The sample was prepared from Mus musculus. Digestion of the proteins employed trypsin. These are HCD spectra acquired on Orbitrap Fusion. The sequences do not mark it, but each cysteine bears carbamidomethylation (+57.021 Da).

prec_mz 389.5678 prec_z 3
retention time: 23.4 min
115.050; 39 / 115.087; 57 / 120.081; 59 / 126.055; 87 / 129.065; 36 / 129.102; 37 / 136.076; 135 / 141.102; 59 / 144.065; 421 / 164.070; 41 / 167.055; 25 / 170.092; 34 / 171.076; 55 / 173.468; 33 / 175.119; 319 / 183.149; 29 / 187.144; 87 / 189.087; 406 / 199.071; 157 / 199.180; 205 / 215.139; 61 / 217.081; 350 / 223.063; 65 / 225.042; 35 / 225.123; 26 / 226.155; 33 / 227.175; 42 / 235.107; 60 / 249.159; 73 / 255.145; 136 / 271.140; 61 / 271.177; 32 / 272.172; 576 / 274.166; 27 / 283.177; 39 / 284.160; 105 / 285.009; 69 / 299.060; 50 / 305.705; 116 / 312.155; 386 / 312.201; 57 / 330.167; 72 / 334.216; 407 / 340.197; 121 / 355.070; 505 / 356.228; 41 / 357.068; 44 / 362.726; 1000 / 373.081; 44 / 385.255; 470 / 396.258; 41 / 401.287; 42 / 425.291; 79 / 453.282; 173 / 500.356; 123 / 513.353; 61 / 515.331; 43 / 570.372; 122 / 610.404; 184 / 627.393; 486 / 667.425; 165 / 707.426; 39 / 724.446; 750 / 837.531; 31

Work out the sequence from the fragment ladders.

Neutral mass 1165.682 Da (precursor m/z 389.5678, 3+).

Take water plus a proton (19.018) as the start and read the y series from the C-terminus:
y1 175.119: +156.101 = R
y2 272.172: +97.053 = P
y3 385.255: +113.083 = L/I
y ion 627.393: +242.138 = a gap that fits E + L/I, or K + N (order open)
y ion 724.446: +97.053 = P
y ion 837.531: +113.085 = L/I
Step from the last y ion to MH+: 329.16 = an unresolved gap

b ladder, starting at 1.007 for a proton, read from the N-terminus:
b2 217.081: +216.074 = a gap that fits D + T, or E + S (order open)
b3 330.167: +113.086 = L/I

So far the sequence reads [216.074]LLP[242.138]LPR, with masses in place of the unread parts. Mass does not tell L from I, so L stands for either.

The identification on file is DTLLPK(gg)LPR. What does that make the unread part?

216.074: DT, 216.075 by calculation
242.138: K(gg), 242.138 by calculation
The peptide's calculated mass is 1165.682 Da.

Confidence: 99%
Fragment annotation:
175.119 y1
187.144 TL-CO internal
189.087 a2
199.071 b2-H2O
199.180 LL-CO internal
215.139 TL internal
217.081 b2
227.175 LL internal
255.145 y2-NH3
272.172 y2
312.155 b3-H2O
312.201 PK(gg)-CO internal
330.167 b3
340.197 PK(gg) internal
356.228 K(gg)L internal
362.726 y5++
385.255 y3
453.282 LPK(gg) internal
627.393 y4
707.426 y5-NH3
724.446 y5
837.531 y6